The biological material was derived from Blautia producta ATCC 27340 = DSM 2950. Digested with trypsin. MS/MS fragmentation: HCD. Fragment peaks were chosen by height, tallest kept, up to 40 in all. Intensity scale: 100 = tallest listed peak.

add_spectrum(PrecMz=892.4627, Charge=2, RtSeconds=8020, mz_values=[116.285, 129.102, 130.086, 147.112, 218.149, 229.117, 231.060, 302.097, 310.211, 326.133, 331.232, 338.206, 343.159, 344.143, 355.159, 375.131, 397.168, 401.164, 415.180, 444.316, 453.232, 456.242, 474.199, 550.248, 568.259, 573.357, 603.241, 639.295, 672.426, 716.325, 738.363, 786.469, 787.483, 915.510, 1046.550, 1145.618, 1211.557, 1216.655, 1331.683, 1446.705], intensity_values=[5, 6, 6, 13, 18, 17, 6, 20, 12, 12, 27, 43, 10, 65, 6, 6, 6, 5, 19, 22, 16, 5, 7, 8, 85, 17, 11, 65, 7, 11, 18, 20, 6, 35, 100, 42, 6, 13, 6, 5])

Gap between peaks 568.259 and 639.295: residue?
Peak-to-peak difference 71.036; matches alanine (A), residue mass 71.037.

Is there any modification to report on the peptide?
Yes, the peptide bears cyclisation to pyroglutamate on the N-terminus.

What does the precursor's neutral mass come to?
1782.911 Da, found by subtracting 1.00728 from the m/z and multiplying the difference by 2.

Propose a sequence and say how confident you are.
(-17.03)-QIIDDAVMENVEILAK
Estimated confidence: high

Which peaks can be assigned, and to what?
y1-H2O at 129.102; y1-NH3 at 130.086; y1 at 147.112; y2 at 218.149; internal-ID at 229.117; internal-DD at 231.060; internal-DDA at 302.097; a3 at 310.211; y3 at 331.232; b3 at 338.206; internal-ENV at 343.159; internal-IDD at 344.143; internal-MEN at 375.131; internal-DDAV at 401.164; internal-IDDA at 415.180; y4 at 444.316; b4 at 453.232; internal-NVEI at 456.242; internal-VMEN at 474.199; b5-H2O at 550.248; b5 at 568.259; y5 at 573.357; b6 at 639.295; y6 at 672.426; b7 at 738.363; y7 at 786.469; y8 at 915.510; y9 at 1046.550; y10 at 1145.618; b11 at 1211.557; y11 at 1216.655; y12 at 1331.683; y13 at 1446.705

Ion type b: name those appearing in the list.
b3, b4, b5, b6, b7 and b11.

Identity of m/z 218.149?
At m/z 218.149: y2, corresponding to the last 2 residues (AK), charge 1+.

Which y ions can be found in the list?
y1, y2, y3, y4, y5, y6, y7, y8, y9, y10, y11, y12 and y13.